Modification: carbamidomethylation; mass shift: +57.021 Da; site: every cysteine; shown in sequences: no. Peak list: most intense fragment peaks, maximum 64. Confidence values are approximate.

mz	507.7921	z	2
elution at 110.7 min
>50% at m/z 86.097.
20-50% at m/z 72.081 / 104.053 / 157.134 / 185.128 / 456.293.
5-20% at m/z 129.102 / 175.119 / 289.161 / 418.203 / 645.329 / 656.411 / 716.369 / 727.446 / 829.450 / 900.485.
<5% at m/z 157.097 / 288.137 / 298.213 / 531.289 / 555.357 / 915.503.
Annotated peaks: 175.119 y1 | 456.293 y4 | 555.357 y5 | 656.411 y6 | 727.446 y7 | 915.503 y9 | 157.097 b2 | 288.137 b3 | 129.102 a2 | 72.081 V immonium | 86.097 L/I immonium | 104.053 M immonium
Candidates:
#1 VGMATVPALR (very likely)
Modified residues: none
Formula: C44H79N13O12S
Monoisotopic mass: 1013.5692 Da
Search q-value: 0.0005
From protein: D-2-hydroxyglutarate dehydrogenase (ydiJ, Q88EH0)
Protein positions: 761-770
Protein's organism: Pseudomonas putida
Observed mass: 1013.570 Da
Order not fixed by the main ion series: P7-L9
Likely also present: IALANLEGGR, 2+, precursor 507.29. Ions: 185.128 b2 | 289.161 y3 | 298.213 b3 | 418.203 y4 | 531.289 y5 | 645.329 y6 | 716.369 y7 | 829.450 y8 | 900.485 y9

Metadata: Sample origin: Pseudomonas putida KT2440. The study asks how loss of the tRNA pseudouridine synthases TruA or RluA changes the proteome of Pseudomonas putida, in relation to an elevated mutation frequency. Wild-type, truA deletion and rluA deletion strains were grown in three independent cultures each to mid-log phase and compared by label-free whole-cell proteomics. Experimental condition: strain: PaW85 (KT2440 isogenic); material: whole cells; genotype: wild type; medium: M9 glucose + casamino acids; time: mid-log phase. Proteins were digested with trypsin. The instrument used was LTQ Orbitrap XL.